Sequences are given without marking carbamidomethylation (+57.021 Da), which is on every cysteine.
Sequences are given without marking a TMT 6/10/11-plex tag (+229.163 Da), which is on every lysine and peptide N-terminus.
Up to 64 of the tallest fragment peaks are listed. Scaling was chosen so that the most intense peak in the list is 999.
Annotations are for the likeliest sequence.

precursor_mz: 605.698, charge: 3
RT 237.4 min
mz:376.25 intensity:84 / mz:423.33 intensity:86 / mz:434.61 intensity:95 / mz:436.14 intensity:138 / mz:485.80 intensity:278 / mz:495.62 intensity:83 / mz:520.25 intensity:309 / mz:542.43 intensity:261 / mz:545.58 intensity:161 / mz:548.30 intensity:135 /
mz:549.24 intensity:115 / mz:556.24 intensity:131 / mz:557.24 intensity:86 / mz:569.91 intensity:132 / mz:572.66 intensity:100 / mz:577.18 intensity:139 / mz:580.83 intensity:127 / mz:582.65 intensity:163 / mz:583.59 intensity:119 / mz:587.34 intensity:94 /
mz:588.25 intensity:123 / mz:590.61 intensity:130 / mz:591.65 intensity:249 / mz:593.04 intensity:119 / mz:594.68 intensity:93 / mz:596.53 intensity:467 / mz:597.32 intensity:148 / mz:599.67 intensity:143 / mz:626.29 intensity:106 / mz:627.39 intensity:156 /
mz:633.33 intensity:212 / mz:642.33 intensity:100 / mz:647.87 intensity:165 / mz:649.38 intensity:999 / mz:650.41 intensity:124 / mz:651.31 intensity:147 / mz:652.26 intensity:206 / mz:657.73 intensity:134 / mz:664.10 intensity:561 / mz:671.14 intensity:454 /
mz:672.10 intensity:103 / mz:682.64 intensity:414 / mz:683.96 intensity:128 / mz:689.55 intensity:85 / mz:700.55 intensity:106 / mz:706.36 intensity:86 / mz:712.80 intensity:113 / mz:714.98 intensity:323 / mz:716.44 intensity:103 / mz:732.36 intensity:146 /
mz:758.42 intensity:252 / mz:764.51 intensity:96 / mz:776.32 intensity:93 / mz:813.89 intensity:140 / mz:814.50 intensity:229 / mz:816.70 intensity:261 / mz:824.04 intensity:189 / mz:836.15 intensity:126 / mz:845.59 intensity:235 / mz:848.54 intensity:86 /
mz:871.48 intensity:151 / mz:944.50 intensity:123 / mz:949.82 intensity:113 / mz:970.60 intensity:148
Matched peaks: 423.33 = y8 2+, 485.80 = b7 2+, 520.25 = y5, 542.43 = b8 2+, 627.39 = b4, 633.33 = y6, 732.36 = y7, 758.42 = b5, 871.48 = b6, 944.50 = y9, 970.60 = b7
Peptide call: LLGNMIVIVLGHHLG
Certainty: 99%
Monoisotopic mass: 1814.0803 Da
Intensity explained: 18%
Measured neutral mass: 1814.072 Da
Stretches of unproven order: L1-N4, G11-G15

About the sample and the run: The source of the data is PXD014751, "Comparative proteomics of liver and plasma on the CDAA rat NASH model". Origin (species): Rattus norvegicus. Conditions of this sample: strain: Han Wistar (RjHan:WI); time: 12 weeks on diet; diet: CDAA and CSAA animals mixed in one TMT plex. Digested with trypsin. Acquired on Orbitrap Fusion Lumos with CID. Fragment masses are of low resolution, good to about 0.5 m/z.